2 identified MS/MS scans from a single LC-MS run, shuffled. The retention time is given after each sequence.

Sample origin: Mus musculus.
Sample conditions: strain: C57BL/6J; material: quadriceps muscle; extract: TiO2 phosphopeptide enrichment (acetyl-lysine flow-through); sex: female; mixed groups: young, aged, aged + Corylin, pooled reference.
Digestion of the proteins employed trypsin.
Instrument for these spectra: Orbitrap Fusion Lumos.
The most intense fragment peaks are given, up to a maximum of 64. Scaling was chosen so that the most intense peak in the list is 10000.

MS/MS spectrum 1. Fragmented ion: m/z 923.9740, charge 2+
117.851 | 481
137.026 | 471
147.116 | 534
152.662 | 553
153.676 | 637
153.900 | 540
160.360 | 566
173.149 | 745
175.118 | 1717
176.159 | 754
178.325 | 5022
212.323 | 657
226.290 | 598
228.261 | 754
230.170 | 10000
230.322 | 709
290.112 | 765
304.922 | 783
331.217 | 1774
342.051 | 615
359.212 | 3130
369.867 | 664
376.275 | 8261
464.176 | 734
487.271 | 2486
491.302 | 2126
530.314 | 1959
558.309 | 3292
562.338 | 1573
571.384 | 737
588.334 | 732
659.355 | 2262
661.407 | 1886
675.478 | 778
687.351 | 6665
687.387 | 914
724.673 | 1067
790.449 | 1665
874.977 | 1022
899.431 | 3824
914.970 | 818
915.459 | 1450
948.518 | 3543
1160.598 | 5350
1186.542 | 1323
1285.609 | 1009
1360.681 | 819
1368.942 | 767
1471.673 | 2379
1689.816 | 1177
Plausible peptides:
1. [+229.1629]-EQAEPDGTEVADK[+229.1629] - 99%
Interpreted peaks: 376.275 -> y1 | 491.302 -> y2 | 562.338 -> y3 | 661.407 -> y4 | 790.449 -> y5 | 948.518 -> y7 | 1160.598 -> y9 | 1360.681 -> y11 | 359.212 -> b1 | 487.271 -> b2 | 558.309 -> b3 | 687.351 -> b4 | 899.431 -> b6 | 1186.542 -> b9 | 1285.609 -> b10 | 1471.673 -> b12 | 331.217 -> a1 | 530.314 -> a3 | 659.355 -> a4 | 914.970 -> prec-H2O²⁺ | 915.459 -> prec-NH3²⁺ | 230.170 -> intact tag
Retention time: 29.5 min

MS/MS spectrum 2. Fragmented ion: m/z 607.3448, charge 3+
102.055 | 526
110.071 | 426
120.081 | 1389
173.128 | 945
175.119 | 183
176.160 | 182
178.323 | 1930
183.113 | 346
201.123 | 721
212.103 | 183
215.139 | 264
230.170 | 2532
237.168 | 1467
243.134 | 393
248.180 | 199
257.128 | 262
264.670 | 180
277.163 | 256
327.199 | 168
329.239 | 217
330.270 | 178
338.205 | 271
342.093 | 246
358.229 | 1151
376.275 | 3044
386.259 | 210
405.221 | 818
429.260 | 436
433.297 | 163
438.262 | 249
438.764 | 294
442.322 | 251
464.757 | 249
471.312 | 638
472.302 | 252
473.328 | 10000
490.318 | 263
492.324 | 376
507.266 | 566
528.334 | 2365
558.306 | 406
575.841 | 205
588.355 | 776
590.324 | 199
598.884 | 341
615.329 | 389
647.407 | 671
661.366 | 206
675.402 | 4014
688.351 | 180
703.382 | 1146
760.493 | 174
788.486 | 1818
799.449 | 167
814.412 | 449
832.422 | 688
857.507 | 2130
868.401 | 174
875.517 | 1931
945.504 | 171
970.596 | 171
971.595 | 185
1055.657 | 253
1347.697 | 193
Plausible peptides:
1. [+229.1629]-QIGFLSLQ[+0.9840]DDPK[+229.1629] - 99%
Interpreted peaks: 376.275 -> y1 | 473.328 -> y2 | 237.168 -> y2²⁺ | 588.355 -> y3 | 703.382 -> y4 | 832.422 -> y5 | 945.504 -> y6 | 358.229 -> b1 | 471.312 -> b2 | 528.334 -> b3 | 675.402 -> b4 | 788.486 -> b5 | 875.517 -> b6 | 1347.697 -> b10 | 814.412 -> y5-H2O | 857.507 -> b6-H2O | 970.596 -> b7-H2O | 647.407 -> a4 | 760.493 -> a5 | 173.128 -> int(LS-CO) | 183.113 -> int(LS-H2O) | 201.123 -> int(LS) | 215.139 -> int(LQ[+0.9840]-CO) | 243.134 -> int(LQ[+0.9840]) | 120.081 -> immonium F | 230.170 -> intact tag | 971.595 -> b7-H2O+i
Retention time: 68.4 min